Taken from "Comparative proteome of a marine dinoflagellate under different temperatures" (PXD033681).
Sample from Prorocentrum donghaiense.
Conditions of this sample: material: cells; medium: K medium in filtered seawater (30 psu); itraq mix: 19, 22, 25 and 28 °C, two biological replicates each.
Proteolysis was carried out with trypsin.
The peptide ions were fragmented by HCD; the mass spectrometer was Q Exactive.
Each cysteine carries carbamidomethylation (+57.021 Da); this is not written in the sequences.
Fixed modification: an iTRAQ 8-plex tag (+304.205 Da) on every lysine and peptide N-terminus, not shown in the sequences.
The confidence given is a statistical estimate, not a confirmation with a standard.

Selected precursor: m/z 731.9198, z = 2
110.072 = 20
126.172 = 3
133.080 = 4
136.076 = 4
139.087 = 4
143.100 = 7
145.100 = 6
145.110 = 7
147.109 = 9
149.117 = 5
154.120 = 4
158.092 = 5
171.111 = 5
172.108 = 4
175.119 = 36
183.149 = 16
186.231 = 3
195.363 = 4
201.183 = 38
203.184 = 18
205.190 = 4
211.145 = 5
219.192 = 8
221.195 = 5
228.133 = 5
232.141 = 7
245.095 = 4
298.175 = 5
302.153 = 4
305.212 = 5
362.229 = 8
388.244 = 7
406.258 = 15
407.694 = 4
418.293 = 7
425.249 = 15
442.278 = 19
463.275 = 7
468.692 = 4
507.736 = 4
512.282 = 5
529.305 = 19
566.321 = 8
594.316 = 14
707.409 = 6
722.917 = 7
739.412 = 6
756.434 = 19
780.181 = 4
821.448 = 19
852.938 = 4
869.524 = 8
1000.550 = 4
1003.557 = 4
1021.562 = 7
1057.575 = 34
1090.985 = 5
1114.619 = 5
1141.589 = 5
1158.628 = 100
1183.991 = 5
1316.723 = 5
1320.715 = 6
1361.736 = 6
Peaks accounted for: [(158.092, "y1-NH3"), (171.111, "int(IG)"), (175.119, "y1"), (183.149, "int(PI-CO)"), (211.145, "int(PI)"), (228.133, "int(IN)"), (232.141, "y2"), (298.175, "int(ISP)"), (302.153, "int(GMI)"), (305.212, "tag ion"), (406.258, "b1"), (425.249, "y4-NH3"), (442.278, "y4"), (463.275, "b2"), (512.282, "y5-NH3"), (529.305, "y5"), (566.321, "a3"), (594.316, "b3"), (707.409, "b4"), (722.917, "p-H2O++"), (739.412, "y7-NH3"), (756.434, "y7"), (821.448, "b5"), (869.524, "y8"), (1000.550, "y9"), (1003.557, "b7-H2O"), (1021.562, "b7"), (1057.575, "y10")]
Best hit: TGMINISPIGR
Confidence: almost certain, 99%
Modified residues: only the fixed ones
Molecular formula: C56[13C]7H111N18[15N]O18S
Calculated monoisotopic mass: 1461.8280 Da
Explained intensity: 48%
Backbone bonds with an ion: 9 of 10
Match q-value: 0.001
Protein: Phosphomannomutase (PCOR1329_LOCUS83567, A0ABN9Y8Q8)
Location: 125-135
Order not fixed by the main ion series: P8-I9